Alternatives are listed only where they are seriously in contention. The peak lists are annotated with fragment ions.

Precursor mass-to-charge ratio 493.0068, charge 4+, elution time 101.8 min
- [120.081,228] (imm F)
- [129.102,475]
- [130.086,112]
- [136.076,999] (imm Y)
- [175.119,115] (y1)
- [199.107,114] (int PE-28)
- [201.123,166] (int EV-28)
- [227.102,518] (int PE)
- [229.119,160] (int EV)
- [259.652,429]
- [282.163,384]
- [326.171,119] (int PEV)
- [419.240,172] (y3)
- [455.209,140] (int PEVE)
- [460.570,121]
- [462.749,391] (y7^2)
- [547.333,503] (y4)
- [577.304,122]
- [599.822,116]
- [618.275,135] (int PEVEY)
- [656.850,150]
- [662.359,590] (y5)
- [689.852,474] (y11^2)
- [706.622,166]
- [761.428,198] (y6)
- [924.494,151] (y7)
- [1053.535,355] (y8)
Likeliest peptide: LKDAYPEVEYVDKFPR
Confidence: 0.99
Matched intensity: 73% | Bonds covered: 8 of 15 | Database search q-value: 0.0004 | Protein match: Tetrahydrodipicolinate N-succinyltransferase (NAMH_1583, B9L6I2) | Protein positions: 189-204 | Precursor neutral mass: 1967.998 Da

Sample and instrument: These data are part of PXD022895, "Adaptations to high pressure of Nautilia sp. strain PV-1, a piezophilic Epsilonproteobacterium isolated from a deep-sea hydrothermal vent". The sample under study is from Nautilia sp. PV-1. Sample conditions: strain: PV-1; material: cells; genome: NZ_CP026530. Digestion protease: trypsin. The peptides were measured on Q Exactive HF.